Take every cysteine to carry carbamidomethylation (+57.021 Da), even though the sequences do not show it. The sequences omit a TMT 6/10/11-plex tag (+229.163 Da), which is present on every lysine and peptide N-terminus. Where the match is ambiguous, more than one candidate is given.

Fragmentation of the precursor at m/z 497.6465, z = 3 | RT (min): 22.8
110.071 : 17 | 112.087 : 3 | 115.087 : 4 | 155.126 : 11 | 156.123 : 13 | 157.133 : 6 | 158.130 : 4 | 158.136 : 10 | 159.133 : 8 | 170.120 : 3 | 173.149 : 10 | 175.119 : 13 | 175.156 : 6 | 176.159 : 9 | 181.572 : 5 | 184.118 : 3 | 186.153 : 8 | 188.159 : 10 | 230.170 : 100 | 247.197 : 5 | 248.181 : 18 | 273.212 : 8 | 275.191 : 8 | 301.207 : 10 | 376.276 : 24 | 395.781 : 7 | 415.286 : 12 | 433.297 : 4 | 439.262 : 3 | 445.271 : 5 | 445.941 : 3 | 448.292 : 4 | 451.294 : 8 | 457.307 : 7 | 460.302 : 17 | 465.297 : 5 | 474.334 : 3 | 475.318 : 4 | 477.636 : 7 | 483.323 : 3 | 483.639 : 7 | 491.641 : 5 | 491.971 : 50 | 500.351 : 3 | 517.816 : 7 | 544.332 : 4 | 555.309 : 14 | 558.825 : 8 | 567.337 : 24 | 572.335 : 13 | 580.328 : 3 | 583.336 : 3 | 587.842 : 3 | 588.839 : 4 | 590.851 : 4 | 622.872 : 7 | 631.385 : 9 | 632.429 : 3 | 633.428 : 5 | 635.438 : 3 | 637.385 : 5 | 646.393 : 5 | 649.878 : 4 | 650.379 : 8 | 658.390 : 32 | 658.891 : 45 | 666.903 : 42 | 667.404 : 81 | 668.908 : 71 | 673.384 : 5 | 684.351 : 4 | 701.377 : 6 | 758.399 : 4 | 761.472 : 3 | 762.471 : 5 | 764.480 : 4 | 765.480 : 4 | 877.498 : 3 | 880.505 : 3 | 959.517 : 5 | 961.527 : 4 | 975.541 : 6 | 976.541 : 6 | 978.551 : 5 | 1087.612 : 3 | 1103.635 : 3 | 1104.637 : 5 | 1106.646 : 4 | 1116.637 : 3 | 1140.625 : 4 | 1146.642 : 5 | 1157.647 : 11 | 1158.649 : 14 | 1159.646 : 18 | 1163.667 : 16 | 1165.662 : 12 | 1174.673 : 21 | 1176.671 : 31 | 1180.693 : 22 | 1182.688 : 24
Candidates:
- ARDEGKK, very strong, 99%
Formula: C56[13C]12H118N15[15N]3O18 | Precursor mass error: -0.6 ppm | Bond coverage: 6 of 6 | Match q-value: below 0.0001 | Taxon: Mus musculus | Observed mass: 1489.918 Da | Order not shown by the fragments: none
Fragment ions:
112.087	Imm-R-NH3
230.170	tag ion
273.212	a1
301.207	b1
376.276	y1
395.781	y3²⁺
451.294	y4-H2O²⁺
457.307	b2
460.302	y4²⁺
491.641	prec-H2O³⁺
491.971	prec-NH3³⁺
517.816	y5²⁺
555.309	b3-NH3
572.335	b3
673.384	a4
684.351	b4-NH3
701.377	b4
758.399	b5

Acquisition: This one is from Mus musculus. The sample: strain: C57BL/6J background; material: hippocampus; time: postnatal day 20; extract: total proteome (phospho-enrichment flow-through), high-pH reversed-phase fraction; tmt mix: 5 control and 5 Ndr1/2 double knockout hippocampi; fraction: high-pH fraction 4. Digestion: trypsin. Spectra from Orbitrap Eclipse, fragmentation method HCD.